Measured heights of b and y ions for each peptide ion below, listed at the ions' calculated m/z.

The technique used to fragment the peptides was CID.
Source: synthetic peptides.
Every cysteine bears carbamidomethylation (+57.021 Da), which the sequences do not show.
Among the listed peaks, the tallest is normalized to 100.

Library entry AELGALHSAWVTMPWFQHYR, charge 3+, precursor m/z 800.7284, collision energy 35
338.1823 6 y2
371.1925 1 b4
442.2296 3 b5
468.7274 3 y6^2
475.2412 8 y3
517.2538 65 y7^2
518.7642 9 b10^2
555.3137 6 b6
568.2984 3 b11^2
582.7740 20 y8^2
603.2997 11 y4
618.8222 15 b12^2
633.2979 8 y9^2
682.8320 4 y10^2
684.3425 5 b13^2
692.3726 7 b7
732.8688 3 b14^2
750.3682 15 y5
775.8717 3 y11^2
779.4046 5 b8
811.3903 2 y12^2
825.9085 2 b15^2
850.4418 6 b9
854.9063 15 y13^2
923.4357 46 y14^2
936.4475 12 y6
979.9778 19 y15^2
1015.4963 11 y16^2
1032.0015 6 b18^2
1033.5002 100 y7
1036.5210 13 b10
1044.0071 22 y17^2
1100.5491 7 y18^2
1113.5331 5 b19^2
1135.5895 9 b11
1164.5408 9 y8
1236.6372 9 b12
1265.5884 8 y9
1364.6569 1 y10
1367.6776 13 b13

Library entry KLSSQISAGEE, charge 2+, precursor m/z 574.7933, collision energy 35
242.1863 7 b2
277.1030 13 y2
334.1245 20 y3
405.1616 40 y4
416.2504 13 b4
492.1936 100 y5
501.2667 87 b10^2
544.3090 27 b5
605.2777 20 y6
657.3930 80 b6
733.3363 40 y7
744.4250 33 b7
815.4622 40 b8
872.4836 20 b9
907.4003 13 y9
1001.5262 67 b10
1020.4844 13 y10

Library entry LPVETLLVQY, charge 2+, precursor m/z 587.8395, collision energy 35
182.0812 31 y1
211.1441 1 b2
310.1397 45 y2
409.2082 22 y3
439.2551 5 b4
522.2922 11 y4
540.3028 5 b5
635.3763 6 y5
653.3868 12 b6
736.4240 2 y6
766.4709 66 b7
865.4666 97 y7
993.5979 100 b9

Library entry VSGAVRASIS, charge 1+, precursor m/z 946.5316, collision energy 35
315.1663 4 b4
414.2347 4 b5
533.3042 3 y5
570.3358 29 b6
632.3726 2 y6
641.3729 5 b7
703.4097 2 y7
728.4050 24 b8
760.4312 9 y8
841.4890 100 b9
847.4632 2 y9

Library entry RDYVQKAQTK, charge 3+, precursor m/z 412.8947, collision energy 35
136.5713 2 b2^2
147.1128 6 y1
224.1317 3 y4^2
248.1605 10 y2
267.6372 6 b4^2
272.1353 28 b2
288.1792 16 y5^2
331.6665 3 b5^2
352.2085 3 y6^2
376.2191 14 y3
395.7140 7 b6^2
401.7427 14 y7^2
431.2325 16 b7^2
435.1987 58 b3
447.2562 90 y4
483.2744 60 y8^2
495.2618 12 b8^2
534.2671 100 b4
540.7878 9 y9^2
545.7856 18 b9^2
575.3511 63 y5
662.3256 69 b5
703.4097 16 y6
790.4206 3 b6
861.4577 2 b7

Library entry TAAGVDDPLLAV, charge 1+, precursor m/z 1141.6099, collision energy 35
512.3442 18 y5
627.3712 3 y6
630.2729 6 b7
742.3981 2 y7
840.4098 19 b9
841.4666 2 y8
898.4880 8 y9
953.4938 96 b10
969.5251 12 y10
1024.5310 100 b11

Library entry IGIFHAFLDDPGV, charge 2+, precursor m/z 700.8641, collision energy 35
272.1605 41 y3
387.1874 16 y4
485.7351 2 y9^2
502.2144 4 y5
507.7740 1 b9^2
559.2693 2 y10^2
565.2875 28 b10^2
568.3242 5 b5
613.8138 7 b11^2
615.2985 18 y6
639.3613 6 b6
642.3246 33 b12^2
644.3220 8 y12^2
762.3668 5 y7
786.4297 19 b7
833.4039 3 y8
899.5138 23 b8
970.4629 3 y9
1014.5407 33 b9
1117.5312 2 y10
1129.5676 100 b10
1283.6418 2 b12